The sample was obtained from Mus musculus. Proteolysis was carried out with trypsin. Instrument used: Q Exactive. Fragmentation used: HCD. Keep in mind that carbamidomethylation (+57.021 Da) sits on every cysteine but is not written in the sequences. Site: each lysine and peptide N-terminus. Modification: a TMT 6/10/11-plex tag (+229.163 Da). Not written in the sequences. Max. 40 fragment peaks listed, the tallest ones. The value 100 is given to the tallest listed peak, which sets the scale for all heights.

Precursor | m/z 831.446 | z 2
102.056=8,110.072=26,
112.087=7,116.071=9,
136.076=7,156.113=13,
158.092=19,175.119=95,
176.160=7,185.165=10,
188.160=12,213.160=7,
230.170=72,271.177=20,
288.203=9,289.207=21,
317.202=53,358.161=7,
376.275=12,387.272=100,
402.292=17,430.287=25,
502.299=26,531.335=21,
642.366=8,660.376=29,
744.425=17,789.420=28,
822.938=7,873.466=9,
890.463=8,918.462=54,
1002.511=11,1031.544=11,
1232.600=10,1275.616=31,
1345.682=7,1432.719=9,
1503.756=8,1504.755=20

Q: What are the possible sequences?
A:
- SLTEEEIEDVLR, probability 0.99

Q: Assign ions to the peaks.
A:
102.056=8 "E immonium",110.072=26 "?",
112.087=7 "R-NH3 immonium",116.071=9 "?",
136.076=7 "?",156.113=13 "?",
158.092=19 "y(1)-NH3",175.119=95 "y(1)",
176.160=7 "?",185.165=10 "int VL-CO",
188.160=12 "?",213.160=7 "int VL",
230.170=72 "intact tag",271.177=20 "y(2)-NH3",
288.203=9 "y(2)",289.207=21 "a(1)",
317.202=53 "b(1)",358.161=7 "int IED",
376.275=12 "?",387.272=100 "y(3)",
402.292=17 "a(2)",430.287=25 "b(2)",
502.299=26 "y(4)",531.335=21 "b(3)",
642.366=8 "b(4)-H2O",660.376=29 "b(4)",
744.425=17 "y(6)",789.420=28 "b(5)",
822.938=7 "parent-NH3²⁺",873.466=9 "y(7)",
890.463=8 "a(6)",918.462=54 "b(6)",
1002.511=11 "y(8)",1031.544=11 "b(7)",
1232.600=10 "y(10)",1275.616=31 "b(9)",
1345.682=7 "y(11)",1432.719=9 "?",
1503.756=8 "?",1504.755=20 "?"

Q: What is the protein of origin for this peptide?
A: Arylamine N-acetyltransferase 2 (Nat2, P50295), residues 257 to 268.